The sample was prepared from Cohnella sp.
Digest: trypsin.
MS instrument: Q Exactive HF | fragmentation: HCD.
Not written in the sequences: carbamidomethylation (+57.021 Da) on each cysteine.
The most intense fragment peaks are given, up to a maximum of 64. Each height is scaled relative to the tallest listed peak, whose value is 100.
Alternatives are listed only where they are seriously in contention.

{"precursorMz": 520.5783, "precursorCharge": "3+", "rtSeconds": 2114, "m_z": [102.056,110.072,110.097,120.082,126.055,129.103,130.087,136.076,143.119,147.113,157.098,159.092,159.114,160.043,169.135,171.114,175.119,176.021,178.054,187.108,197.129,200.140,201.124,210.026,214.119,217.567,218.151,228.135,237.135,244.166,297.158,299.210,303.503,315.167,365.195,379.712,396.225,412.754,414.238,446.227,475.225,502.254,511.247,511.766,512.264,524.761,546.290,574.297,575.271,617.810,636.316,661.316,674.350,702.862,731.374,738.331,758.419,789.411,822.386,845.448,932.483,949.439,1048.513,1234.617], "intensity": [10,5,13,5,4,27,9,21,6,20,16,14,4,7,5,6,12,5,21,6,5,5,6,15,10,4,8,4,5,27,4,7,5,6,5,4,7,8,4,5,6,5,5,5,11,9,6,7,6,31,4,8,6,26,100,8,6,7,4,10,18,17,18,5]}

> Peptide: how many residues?
13 residues in total.

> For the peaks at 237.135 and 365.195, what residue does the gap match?
A residue mass of 128.059, that of glutamine (Q), matches the observed gap of 128.060.

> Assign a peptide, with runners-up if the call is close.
{"VHQVDGWYESDPK": "99%"}

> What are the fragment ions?
| m/z | ion |
|---|---|
| 129.103 | y1-H2O |
| 244.166 | y2 |
| 136.076 | immonium Y |
| 147.113 | y1 |
| 159.092 | immonium W |
| 102.056 | immonium E |
| 130.087 | y1-NH3 |
| 738.331 | y6 |
| 575.271 | y5 |
| 446.227 | y4 |
| 110.072 | immonium H |
| 365.195 | b3 |
| 237.135 | b2 |
| 822.386 | b7 |
| 636.316 | b6 |

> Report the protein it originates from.
Ubiquinol-cytochrome c reductase iron-sulfur subunit (KB449_11080, A0ABT6TFA3, Cohnella hashimotonis), residues 81 to 93.

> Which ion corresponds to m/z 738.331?
m/z 738.331, ion y6, the last 6 residues (YESDPK), charge 1+.